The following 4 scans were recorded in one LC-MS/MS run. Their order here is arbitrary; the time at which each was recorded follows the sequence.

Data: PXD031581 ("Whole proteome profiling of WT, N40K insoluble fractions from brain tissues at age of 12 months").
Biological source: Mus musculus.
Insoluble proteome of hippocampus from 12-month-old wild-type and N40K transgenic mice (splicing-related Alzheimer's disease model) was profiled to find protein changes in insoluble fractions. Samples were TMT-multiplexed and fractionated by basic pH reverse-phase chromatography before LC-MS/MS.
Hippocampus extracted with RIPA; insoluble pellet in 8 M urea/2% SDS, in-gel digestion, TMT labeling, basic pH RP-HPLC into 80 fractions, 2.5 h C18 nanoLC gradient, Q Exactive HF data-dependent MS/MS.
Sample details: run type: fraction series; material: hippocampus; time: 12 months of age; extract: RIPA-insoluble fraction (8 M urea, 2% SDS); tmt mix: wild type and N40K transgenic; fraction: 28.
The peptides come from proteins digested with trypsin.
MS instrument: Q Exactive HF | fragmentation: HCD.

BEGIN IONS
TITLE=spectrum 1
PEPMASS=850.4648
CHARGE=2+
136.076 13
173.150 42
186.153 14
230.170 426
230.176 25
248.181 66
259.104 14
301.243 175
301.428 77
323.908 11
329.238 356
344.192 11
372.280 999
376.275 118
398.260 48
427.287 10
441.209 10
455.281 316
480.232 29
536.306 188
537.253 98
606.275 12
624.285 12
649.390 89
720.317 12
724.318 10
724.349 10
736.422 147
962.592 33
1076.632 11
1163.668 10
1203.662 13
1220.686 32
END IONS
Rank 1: [TMT6plex]-VC[Trioxidation]GSNLLSIC[Carbamidomethyl]K[TMT6plex] (very likely, 90%)
Identified fragments:
230.17	intact tag
259.10	internal GSN
301.24	a1
329.24	b1
376.28	y1
480.23	b2
536.31	y2
537.25	b3
606.28	b4-H2O
624.29	b4
649.39	y3
720.32	b5-H2O
736.42	y4
962.59	y6
1076.63	y7
1163.67	y8
1203.66	y9-NH3
1220.69	y9
Eluted at 87.5 min

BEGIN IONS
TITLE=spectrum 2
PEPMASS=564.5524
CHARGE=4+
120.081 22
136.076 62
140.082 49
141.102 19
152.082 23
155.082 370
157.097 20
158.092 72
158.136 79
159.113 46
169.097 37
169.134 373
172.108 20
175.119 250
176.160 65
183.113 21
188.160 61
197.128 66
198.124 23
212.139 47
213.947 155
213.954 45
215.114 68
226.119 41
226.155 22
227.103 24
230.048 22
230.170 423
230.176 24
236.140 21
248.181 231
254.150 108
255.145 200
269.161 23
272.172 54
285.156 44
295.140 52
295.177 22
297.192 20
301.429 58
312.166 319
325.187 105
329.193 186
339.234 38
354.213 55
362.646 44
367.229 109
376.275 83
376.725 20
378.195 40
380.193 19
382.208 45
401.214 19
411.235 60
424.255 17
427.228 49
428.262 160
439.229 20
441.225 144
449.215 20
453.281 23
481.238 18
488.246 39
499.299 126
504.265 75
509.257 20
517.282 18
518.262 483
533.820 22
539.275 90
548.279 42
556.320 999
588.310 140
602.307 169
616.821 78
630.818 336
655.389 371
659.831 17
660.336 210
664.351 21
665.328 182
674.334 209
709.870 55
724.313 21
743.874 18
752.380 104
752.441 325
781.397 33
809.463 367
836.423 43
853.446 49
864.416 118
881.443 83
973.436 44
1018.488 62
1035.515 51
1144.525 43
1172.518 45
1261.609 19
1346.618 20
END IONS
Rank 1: [TMT6plex]-HGN[Deamidated]RGEPGPAGSVGPVGAVGPR (near certain, 98%)
Identified fragments:
141.10	internal PA-CO
155.08	internal PG
157.10	internal VG
158.09	y1-NH3
169.10	internal PA
169.13	internal PV-CO
175.12	y1
197.13	internal PV
226.12	internal GPA
227.10	internal EP
230.17	intact tag
254.15	internal VGP
255.15	y2-NH3
272.17	y2
285.16	internal GAVG
312.17	y3-NH3
325.19	internal PVGA
329.19	y3
339.23	a1
367.23	b1
376.73	y8++
378.20	b9+++
380.19	internal PGPAG
411.24	y4-NH3
424.26	b2
428.26	y4
441.23	b6++
481.24	b7-NH3++
499.30	y5
509.26	b8-H2O++
518.26	b8++
539.28	b3
556.32	y6
602.31	b10++
630.82	b11++
655.39	y7
665.33	b12-H2O++
674.33	b12++
752.38	b14++
752.44	y8
809.46	y9
853.45	a6
864.42	b6-NH3
881.44	b6
1018.49	b8-NH3
1035.52	b8
Eluted at 28.6 min

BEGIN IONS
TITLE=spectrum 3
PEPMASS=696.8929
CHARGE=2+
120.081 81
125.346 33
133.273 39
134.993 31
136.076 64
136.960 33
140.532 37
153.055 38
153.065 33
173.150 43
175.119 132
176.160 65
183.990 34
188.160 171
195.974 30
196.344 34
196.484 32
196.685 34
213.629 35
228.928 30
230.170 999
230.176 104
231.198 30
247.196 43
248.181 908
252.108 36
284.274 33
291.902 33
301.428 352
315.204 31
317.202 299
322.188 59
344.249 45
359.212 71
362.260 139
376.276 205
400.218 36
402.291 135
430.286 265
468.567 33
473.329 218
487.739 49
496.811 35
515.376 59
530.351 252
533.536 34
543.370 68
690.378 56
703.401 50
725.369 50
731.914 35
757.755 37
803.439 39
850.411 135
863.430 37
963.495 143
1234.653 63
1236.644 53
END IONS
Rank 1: [TMT6plex]-SLLC[Carbamidomethyl]C[Carbamidomethyl]GPK[TMT6plex] (near certain, 99%)
Identified fragments:
230.17	intact tag
317.20	b1
376.28	y1
402.29	a2
430.29	b2
473.33	y2
515.38	a3
530.35	y3
543.37	b3
690.38	y4
703.40	b4
850.41	y5
863.43	b5
963.50	y6
Eluted at 45.0 min

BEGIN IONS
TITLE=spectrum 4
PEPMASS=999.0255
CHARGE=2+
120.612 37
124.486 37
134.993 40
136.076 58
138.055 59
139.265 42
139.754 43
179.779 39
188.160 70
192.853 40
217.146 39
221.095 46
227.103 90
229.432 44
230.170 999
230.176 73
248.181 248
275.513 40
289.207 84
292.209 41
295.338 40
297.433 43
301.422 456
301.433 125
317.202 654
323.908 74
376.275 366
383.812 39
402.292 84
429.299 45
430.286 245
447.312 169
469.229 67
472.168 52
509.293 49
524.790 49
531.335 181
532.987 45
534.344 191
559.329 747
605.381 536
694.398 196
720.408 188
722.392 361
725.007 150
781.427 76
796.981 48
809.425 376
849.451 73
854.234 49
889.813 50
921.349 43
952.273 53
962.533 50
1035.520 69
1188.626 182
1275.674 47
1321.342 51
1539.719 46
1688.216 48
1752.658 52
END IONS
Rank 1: [TMT6plex]-SIEYSPQ[Deamidated]LEDASAK[TMT6plex] (near certain, 98%)
Identified fragments:
136.08	imm. Y
227.10	internal PQ[Deamidated]
230.17	intact tag
289.21	a1
317.20	b1
376.28	y1
402.29	a2
429.30	y2-H2O
430.29	b2
447.31	y2
469.23	internal PQ[Deamidated]LE
531.34	a3
534.34	y3
559.33	b3
605.38	y4
694.40	a4
720.41	y5
722.39	b4
781.43	a5
809.43	b5
849.45	y6
962.53	y7
1035.52	b7
1188.63	y9
Eluted at 58.8 min